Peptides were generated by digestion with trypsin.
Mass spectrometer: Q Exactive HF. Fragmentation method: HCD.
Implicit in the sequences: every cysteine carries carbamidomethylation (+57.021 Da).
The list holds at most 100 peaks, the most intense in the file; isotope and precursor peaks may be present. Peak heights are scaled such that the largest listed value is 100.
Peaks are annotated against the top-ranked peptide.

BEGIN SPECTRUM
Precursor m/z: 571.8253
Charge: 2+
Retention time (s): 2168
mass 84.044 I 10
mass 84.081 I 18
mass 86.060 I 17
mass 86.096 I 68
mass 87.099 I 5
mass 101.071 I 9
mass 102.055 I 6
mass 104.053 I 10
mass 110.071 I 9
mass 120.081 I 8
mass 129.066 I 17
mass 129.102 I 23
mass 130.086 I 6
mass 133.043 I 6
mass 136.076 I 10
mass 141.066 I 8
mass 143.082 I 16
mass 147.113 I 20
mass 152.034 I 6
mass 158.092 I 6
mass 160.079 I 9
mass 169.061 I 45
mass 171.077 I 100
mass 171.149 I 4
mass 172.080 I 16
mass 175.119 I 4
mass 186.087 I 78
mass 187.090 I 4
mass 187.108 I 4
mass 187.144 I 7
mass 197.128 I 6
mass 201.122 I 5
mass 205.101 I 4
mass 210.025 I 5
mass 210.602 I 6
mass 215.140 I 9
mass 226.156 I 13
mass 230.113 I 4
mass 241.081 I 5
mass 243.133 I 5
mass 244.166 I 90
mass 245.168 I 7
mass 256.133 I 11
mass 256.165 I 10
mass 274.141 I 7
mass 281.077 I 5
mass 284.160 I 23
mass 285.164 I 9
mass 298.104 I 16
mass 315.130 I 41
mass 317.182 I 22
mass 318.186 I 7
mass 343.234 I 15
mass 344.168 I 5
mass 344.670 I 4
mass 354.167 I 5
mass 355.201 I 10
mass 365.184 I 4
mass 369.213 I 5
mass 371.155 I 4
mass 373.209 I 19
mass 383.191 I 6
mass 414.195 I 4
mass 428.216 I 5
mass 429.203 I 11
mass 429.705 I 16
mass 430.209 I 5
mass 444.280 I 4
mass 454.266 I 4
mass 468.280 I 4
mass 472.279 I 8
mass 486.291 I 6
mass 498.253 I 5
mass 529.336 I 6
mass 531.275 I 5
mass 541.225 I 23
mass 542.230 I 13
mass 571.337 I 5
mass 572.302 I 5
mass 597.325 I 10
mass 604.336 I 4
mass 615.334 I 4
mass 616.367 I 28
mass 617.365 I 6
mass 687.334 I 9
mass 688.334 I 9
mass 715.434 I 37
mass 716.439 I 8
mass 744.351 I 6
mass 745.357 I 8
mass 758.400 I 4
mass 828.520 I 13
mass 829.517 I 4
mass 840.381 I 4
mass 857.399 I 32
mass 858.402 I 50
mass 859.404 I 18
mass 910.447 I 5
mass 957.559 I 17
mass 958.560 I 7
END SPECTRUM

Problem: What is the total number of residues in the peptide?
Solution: 11 residues.

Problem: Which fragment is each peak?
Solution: 244.166 = y2, 186.087 = b2, 86.096 = immonium L/I, 169.061 = b2-NH3, 315.130 = b3, 715.434 = y7, 616.367 = y6, 129.102 = y1-H2O, 147.113 = y1, 373.209 = internal VSSV, 84.081 = immonium K-NH3, 957.559 = y9, 298.104 = b3-NH3, 343.234 = y3, 226.156 = y2-H2O, 828.520 = y8, 84.044 = immonium E-H2O, 256.165 = y5-H2O++, 101.071 = immonium Q, 215.140 = internal EI-CO, 716.439 = y7 isotope, 274.141 = internal VSS, 958.560 = y9 isotope, 245.168 = y2 isotope, 102.055 = immonium E, 158.092 = a2, 130.086 = y1-NH3, 617.365 = y6 isotope, 529.336 = y5, 197.128 = internal VP, 428.216 = b4, 243.133 = internal EI, 87.099 = immonium L/I isotope, 829.517 = y8 isotope, 187.090 = b2 isotope, 187.108 = internal VS

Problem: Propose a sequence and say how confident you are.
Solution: GQEIVSSVVPK
Probability correct: 0.99

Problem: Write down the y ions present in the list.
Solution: y1, y2, y3, y5, y6, y7, y8 and y9.

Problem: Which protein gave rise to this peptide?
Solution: Deoxyribonuclease gamma (DNASE1L3, Q13609), residues 240 to 250.